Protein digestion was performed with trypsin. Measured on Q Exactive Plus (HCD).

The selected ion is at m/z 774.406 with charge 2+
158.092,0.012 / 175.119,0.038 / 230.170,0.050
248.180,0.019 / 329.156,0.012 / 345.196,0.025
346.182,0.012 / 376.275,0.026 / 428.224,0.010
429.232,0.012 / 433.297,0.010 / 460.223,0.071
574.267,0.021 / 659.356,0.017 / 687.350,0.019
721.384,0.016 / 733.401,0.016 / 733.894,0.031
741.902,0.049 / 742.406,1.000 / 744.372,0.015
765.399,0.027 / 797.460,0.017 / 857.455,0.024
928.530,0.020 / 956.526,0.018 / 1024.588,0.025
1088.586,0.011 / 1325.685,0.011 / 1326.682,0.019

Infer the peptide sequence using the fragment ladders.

Taking the precursor at m/z 774.406 with its charge of 2+, we get a neutral mass of 1546.797 Da.

y ladder from the C-terminus, baseline water + proton = 19.018:
y1 175.119: +156.101 = R
y ion 346.182: +171.063 = a gap that fits G + N (order open)
y ion 1088.586: +742.404 = a gap (residues unknown)
From the end of the y ladder to the whole peptide (MH+): 459.22 = tentatively D + D, after taking off the terminal +229.16

b ladder (N-terminus first), start = proton (1.007):
b1 345.196: +344.189 = D with the terminal +229.16
b2 460.223: +115.027 = D
b3 574.267: +114.044 = N
b4 687.350: +113.083 = L/I
b5 744.372: +57.022 = G
b6 857.455: +113.083 = L/I
b7 956.526: +99.071 = V

Across the two ladders, b 956.526 to the complement of y 346.182: 246.10 = a gap that fits M(+15.99) + V (order open)

From these steps alone: (tmt)-DDNLGLV<246.10><171.063>R. Read L as L or I.

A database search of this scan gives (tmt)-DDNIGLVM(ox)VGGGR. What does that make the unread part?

246.10: M(ox)V, 246.104 by calculation
171.063: GGG, 171.064 by calculation
The whole peptide comes to 1546.798 Da, against 1546.797 measured.

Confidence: secure, 99%
Assigned peaks: {"158.092": "y1-NH3", "175.119": "y1", "230.170": "cleaved tag", "329.156": "y4-NH3", "345.196": "b1", "346.182": "y4", "428.224": "y5-NH3", "460.223": "b2", "574.267": "b3", "659.356": "a4", "687.350": "b4", "742.406": "precursor-CH4SO^2", "744.372": "b5", "765.399": "precursor-H2O^2", "797.460": "y9-CH4SO", "857.455": "b6", "928.530": "a7", "956.526": "b7", "1024.588": "y11-CH4SO", "1088.586": "y11"}